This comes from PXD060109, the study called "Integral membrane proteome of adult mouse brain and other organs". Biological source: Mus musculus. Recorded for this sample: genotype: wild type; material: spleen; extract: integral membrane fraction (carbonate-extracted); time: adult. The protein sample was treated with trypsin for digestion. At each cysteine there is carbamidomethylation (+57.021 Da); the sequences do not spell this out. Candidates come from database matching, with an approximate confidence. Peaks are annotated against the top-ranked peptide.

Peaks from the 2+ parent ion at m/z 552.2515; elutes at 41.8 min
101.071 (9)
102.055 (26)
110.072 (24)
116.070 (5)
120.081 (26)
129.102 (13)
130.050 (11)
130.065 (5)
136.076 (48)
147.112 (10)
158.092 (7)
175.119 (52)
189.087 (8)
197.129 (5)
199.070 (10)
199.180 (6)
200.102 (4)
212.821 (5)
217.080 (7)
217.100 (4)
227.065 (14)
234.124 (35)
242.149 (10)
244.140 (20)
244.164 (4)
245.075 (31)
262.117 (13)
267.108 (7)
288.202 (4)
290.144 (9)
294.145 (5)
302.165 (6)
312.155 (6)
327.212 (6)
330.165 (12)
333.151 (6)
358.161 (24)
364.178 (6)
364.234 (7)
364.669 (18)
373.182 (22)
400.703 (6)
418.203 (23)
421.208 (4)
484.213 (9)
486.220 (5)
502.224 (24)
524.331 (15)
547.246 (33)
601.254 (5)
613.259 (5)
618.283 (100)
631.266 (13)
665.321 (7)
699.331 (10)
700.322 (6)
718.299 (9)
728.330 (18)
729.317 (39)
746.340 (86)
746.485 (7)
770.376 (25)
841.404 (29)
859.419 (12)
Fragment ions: 175.119 y1 +R, 290.144 y2 +D, 418.203 y3 +Q, 547.246 y4 +E, 618.283 y5 +A, 746.340 y6 +Q, 859.419 y7 +I, 245.075 b2 +(fo)-SE, 358.161 b3 +I, 486.220 b4 +Q, 158.092 y1-NH3, 601.254 y5-NH3, 728.330 y6-H2O, 729.317 y6-NH3, 364.669 y6-H2O^2, 841.404 y7-H2O, 421.208 y7-H2O^2, 227.065 b2-H2O, 217.080 a2, 330.165 a3, 200.102 int(QA), 242.149 int(IQ), 101.071 Q immonium, 102.055 E immonium
Potential peptides: {"(fo)-SEIQAEQDR": 0.85}
PTMs: formylation on the N-terminus; Precursor mass error: -0.6 ppm; Intensity explained: 56%; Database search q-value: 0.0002; Protein match: MICOS complex subunit Mic60 (Immt, Q8CAQ8); Residues: 457-465